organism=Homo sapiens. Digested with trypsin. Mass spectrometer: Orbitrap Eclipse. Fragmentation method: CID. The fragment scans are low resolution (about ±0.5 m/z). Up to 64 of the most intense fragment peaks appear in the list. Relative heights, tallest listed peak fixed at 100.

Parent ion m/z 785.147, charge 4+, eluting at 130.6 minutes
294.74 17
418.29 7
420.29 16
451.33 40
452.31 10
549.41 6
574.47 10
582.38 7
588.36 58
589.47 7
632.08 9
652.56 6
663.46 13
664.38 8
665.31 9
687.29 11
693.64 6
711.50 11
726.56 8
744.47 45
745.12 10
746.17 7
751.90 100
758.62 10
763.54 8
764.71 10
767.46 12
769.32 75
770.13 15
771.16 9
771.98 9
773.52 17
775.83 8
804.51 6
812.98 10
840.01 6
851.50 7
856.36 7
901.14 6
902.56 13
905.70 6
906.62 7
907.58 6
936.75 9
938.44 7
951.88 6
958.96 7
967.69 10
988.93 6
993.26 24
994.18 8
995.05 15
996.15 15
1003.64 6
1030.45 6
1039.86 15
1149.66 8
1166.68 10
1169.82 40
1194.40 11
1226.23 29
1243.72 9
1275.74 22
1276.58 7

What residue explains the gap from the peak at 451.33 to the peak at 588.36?
The gap is 137.03, which matches histidine (H), residue mass 137.06.

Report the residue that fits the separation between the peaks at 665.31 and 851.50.
A residue mass of 186.08, that of tryptophan (W), matches the observed gap of 186.19.

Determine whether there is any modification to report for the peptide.
Yes, this peptide has a TMTpro tag on the N-terminus, carbamidomethylation on C2, oxidation on M8 and a TMTpro tag on K21.

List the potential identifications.
[TMTpro]-IC[Carbamidomethyl]SWSLDM[Oxidation]LSHPQDSMELVHK[TMTpro] (confident)

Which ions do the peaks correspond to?
294.74 y2^2+ | 418.29 b1 | 451.33 y1 | 452.31 y1 M+1 | 574.47 y7^2+ | 588.36 y2 | 589.47 y2 M+1 | 632.08 y8^2+ | 665.31 b3 | 687.29 y3 | 744.47 y10^2+ | 812.98 y11^2+ | 851.50 b4 | 856.36 y12^2+ | 996.15 b14^2+ | 1030.45 b15-18^2+ | 1039.86 b15^2+ | 1166.68 b7 | 1169.82 b17^2+ | 1226.23 b18^2+ | 1275.74 b19^2+

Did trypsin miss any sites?
Zero missed sites.

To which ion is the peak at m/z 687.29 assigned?
What appears at m/z 687.29 is y3, namely the last 3 residues (VHK), charge 1+.

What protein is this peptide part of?
Cytoplasmic dynein 1 intermediate chain 2 (DYNC1I2, Q13409), residues 407 to 427.

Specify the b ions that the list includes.
b1, b3, b4, b7, b14, b15, b17, b18 and b19.